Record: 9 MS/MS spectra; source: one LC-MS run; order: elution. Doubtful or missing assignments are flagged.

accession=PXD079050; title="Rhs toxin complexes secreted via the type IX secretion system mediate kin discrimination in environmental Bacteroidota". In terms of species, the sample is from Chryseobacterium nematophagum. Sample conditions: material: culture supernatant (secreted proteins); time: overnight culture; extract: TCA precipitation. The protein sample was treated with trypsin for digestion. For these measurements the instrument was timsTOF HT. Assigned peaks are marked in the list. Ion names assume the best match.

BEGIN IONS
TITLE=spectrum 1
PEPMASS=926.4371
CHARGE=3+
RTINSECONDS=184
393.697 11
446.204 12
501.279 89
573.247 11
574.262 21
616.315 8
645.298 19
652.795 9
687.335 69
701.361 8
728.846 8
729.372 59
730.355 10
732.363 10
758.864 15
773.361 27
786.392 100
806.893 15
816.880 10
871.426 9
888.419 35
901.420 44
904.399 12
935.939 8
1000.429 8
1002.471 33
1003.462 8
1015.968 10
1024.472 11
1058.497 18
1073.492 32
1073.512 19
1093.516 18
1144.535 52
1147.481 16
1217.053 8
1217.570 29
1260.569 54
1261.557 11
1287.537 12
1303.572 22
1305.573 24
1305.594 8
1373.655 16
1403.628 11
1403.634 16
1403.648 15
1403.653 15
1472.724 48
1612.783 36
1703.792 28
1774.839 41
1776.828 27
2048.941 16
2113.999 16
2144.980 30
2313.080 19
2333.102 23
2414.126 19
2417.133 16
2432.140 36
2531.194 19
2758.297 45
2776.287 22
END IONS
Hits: unassigned
Some peaks fit a peptide that may have been co-isolated: NMVTGAAQMDGAILVC(cam)AATDGPMPQTR (3+), giving b4 446.20, y4 501.28, b6 574.26, b7 645.30, y6 729.37, b8 773.36, y7 786.39, y8 901.42, b9 904.40, y9 1002.47, y10 1073.51, y11 1144.54, b12 1147.48, b13 1260.57, b14 1373.66, y13 1403.63, b15 1472.72, b17 1703.79, b18 1774.84, b22 2144.98, y24 2432.14, y25 2531.19

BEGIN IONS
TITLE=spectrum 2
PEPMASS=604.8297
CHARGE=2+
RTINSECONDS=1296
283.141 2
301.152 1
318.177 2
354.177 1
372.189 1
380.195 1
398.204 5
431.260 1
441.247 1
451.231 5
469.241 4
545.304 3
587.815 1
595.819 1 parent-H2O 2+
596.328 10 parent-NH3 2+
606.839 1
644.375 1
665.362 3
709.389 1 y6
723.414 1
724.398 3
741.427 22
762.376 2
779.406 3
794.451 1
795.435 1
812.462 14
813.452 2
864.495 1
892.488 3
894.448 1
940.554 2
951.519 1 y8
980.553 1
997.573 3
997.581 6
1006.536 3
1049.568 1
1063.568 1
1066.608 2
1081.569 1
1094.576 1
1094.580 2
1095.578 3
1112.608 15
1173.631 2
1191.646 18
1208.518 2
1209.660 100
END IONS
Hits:
* EKEISKAEFK: 40%
* anything else: 60%

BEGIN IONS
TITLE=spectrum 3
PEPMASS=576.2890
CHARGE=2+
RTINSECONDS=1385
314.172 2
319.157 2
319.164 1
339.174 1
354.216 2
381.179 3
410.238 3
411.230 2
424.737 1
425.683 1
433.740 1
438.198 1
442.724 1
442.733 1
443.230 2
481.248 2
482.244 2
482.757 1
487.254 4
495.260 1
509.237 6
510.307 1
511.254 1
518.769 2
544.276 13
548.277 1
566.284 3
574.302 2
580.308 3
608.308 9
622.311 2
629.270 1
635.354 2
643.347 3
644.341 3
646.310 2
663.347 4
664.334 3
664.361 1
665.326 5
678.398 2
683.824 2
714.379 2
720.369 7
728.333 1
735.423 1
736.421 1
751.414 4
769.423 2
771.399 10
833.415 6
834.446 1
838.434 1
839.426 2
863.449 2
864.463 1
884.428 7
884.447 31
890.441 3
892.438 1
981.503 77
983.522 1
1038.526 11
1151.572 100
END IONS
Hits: unidentified

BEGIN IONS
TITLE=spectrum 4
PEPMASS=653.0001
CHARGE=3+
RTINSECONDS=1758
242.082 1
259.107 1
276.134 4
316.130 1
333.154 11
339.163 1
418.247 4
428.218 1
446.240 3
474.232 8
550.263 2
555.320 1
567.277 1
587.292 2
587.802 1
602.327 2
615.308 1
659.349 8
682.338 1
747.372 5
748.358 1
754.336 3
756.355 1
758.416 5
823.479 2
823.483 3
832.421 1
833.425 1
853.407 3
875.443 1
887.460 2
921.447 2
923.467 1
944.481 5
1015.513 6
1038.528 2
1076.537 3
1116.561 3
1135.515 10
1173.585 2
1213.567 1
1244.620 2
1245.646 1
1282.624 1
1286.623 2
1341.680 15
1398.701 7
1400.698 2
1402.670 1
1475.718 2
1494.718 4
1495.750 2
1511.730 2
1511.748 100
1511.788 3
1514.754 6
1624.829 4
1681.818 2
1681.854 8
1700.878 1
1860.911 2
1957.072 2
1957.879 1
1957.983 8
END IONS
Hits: no confident match

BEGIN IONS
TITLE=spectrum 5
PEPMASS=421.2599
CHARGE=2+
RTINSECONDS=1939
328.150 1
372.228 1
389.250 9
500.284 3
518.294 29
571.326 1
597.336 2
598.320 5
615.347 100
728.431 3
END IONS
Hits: unidentified

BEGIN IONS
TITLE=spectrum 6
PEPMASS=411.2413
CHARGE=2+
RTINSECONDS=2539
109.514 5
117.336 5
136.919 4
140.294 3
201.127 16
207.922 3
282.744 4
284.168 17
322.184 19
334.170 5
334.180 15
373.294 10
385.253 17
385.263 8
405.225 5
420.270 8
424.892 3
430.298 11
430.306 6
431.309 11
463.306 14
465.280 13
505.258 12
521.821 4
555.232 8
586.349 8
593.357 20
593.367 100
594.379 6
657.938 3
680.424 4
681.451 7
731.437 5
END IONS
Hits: no peptide assigned

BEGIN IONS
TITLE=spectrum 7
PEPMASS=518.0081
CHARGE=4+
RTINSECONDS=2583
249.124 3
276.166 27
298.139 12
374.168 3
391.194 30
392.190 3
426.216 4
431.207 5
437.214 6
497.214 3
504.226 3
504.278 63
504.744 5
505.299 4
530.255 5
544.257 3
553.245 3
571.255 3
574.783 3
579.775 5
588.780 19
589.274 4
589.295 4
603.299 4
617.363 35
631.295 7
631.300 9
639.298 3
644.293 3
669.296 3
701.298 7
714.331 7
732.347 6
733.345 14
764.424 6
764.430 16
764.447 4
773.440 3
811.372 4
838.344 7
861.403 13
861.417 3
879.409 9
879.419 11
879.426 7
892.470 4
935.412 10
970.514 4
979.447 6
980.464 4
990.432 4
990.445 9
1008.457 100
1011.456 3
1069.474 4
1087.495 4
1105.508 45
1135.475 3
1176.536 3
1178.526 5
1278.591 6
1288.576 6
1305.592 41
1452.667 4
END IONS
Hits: unassigned

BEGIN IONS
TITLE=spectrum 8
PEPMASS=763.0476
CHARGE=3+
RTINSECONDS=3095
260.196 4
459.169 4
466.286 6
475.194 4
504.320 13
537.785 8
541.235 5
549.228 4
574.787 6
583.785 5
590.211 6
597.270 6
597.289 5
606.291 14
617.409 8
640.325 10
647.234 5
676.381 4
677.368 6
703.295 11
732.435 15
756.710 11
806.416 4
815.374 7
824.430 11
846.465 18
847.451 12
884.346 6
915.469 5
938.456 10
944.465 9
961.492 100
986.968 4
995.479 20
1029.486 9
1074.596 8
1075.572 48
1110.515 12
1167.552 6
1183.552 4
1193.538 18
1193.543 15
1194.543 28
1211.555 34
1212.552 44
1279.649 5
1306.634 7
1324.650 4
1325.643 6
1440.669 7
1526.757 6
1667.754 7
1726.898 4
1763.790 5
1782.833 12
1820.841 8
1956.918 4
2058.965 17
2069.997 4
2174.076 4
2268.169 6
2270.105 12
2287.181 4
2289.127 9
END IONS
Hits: unassigned

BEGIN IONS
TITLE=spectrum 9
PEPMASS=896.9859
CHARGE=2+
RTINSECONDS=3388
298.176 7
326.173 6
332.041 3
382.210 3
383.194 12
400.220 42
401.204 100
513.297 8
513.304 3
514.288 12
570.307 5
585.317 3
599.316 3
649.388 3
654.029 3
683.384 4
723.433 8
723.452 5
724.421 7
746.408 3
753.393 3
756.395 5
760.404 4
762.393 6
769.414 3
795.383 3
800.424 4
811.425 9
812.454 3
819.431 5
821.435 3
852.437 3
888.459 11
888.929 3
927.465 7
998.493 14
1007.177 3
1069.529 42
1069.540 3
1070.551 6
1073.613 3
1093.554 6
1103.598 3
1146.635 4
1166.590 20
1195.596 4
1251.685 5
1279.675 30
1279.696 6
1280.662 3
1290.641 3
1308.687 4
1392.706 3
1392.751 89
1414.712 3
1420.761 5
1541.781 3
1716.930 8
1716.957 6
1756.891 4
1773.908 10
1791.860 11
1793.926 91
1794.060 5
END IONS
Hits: not identified